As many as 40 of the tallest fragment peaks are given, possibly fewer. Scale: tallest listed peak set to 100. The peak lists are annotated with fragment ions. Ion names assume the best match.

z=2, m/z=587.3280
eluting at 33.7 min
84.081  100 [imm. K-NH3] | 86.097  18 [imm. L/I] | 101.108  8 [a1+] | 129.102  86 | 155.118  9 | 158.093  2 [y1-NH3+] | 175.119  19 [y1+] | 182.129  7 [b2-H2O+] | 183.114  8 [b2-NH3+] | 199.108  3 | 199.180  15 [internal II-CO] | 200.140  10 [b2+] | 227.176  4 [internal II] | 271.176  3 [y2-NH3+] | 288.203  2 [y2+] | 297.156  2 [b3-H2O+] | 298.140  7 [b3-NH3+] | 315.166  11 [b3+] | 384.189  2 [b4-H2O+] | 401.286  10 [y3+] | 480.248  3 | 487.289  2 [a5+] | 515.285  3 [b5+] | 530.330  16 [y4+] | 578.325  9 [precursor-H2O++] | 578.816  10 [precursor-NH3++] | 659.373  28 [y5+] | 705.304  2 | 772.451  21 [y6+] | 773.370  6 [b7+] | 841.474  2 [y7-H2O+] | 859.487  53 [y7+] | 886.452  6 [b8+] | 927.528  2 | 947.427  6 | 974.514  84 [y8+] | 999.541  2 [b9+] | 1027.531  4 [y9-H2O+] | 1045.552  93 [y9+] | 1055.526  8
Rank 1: KADSLEEIIR - confident, 99%
Monoisotopic mass: 1172.6401 Da
Error: +1.1 ppm
Bond coverage: 9 of 9
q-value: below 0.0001
From protein: U2 small nuclear ribonucleoprotein A' (SMACR_04749, A0A8S9A161)
Position in protein: 219-228
Precursor neutral mass: 1172.641 Da

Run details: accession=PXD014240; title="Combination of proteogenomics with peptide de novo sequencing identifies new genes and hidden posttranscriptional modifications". The material is from Sordaria macrospora. enzyme=trypsin.